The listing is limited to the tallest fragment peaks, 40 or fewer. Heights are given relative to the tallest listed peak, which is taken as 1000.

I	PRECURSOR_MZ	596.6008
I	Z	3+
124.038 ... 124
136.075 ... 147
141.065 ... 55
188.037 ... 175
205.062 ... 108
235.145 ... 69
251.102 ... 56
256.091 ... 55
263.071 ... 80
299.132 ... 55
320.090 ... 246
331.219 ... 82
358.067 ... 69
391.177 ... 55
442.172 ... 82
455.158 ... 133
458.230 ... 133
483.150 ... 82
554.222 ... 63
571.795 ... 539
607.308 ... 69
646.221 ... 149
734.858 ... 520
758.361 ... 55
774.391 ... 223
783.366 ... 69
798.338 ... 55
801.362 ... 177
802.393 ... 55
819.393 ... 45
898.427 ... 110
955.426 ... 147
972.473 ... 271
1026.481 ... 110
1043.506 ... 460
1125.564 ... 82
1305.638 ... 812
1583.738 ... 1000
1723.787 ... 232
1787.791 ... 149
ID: GM[+15.9949]DYYVAGPPC[+57.0215]TERR
Estimated probability: 0.99
Mods: oxidation on M2 and carbamidomethylation on C11 | Chemical formula: C75H114N22O25S2 | Calculated monoisotopic mass: 1786.7767 Da | Backbone bonds with an ion: 8 of 14 | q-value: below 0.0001 | Observed mass: 1786.781 Da
What each peak is: 136.075 = immonium Y, 141.065 = b2-CH4SO, 205.062 = b2, 263.071 = internal M[+15.9949]D, 320.090 = b3, 331.219 = y2, 455.158 = a4, 458.230 = y7(2+), 483.150 = b4, 571.795 = y10(2+), 646.221 = b5, 734.858 = y12(2+), 783.366 = y13-H2O(2+), 798.338 = b14-H2O(2+), 801.362 = y6-NH3, 898.427 = y7-NH3, 955.426 = y8-NH3, 972.473 = y8, 1026.481 = y9-NH3, 1043.506 = y9, 1125.564 = y10-NH3, 1305.638 = y11, 1583.738 = y13, 1787.791 = p

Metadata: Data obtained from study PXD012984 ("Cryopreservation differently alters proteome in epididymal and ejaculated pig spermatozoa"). Organism(s): Sus scrofa domesticus. Conditions of this sample: material: spermatozoa. The digesting enzyme was trypsin. Instrument = TripleTOF 5600.